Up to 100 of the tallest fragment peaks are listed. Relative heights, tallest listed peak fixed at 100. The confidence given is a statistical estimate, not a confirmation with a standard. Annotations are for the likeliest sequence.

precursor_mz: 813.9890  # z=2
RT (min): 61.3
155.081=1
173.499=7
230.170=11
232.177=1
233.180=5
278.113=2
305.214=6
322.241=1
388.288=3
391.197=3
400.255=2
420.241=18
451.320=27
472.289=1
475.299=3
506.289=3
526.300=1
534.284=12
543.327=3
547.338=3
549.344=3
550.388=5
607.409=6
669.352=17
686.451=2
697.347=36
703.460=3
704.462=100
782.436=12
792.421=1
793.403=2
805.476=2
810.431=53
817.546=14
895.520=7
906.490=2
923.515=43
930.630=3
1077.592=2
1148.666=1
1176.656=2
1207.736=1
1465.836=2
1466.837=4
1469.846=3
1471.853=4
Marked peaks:
m/z 155.081: PG internal
m/z 278.113: NY internal
m/z 305.214: cleaved tag
m/z 391.197: NYL internal
m/z 420.241: b1
m/z 451.320: y1
m/z 506.289: a2
m/z 534.284: b2
m/z 550.388: y2
m/z 607.409: y3
m/z 669.352: a3
m/z 686.451: y4-H2O
m/z 697.347: b3
m/z 704.462: y4
m/z 782.436: a4
m/z 792.421: b4-H2O
m/z 793.403: b4-NH3
m/z 805.476: precursor-NH3++
m/z 810.431: b4
m/z 817.546: y5
m/z 895.520: a5
m/z 906.490: b5-NH3
m/z 923.515: b5
m/z 930.630: y6
m/z 1077.592: b7
m/z 1148.666: a8
m/z 1176.656: b8
m/z 1207.736: y8
Sequences that fit:
#1 [TMTpro]-DNYLLPGVK[TMTpro] (0.99)
Elemental formula: C63[13C]14H125N13[15N]4O20 | Bonds covered: 8 of 8 | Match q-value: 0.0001 | Species: Rattus norvegicus | Observed mass: 1625.963 Da

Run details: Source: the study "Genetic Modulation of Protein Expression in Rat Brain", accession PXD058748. The sample was prepared from Rattus norvegicus. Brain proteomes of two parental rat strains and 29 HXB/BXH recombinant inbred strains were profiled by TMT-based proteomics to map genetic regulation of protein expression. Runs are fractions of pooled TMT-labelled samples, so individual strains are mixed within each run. Experimental condition: material: whole brain. The proteins had been digested by trypsin. Setup: Orbitrap Fusion, HCD.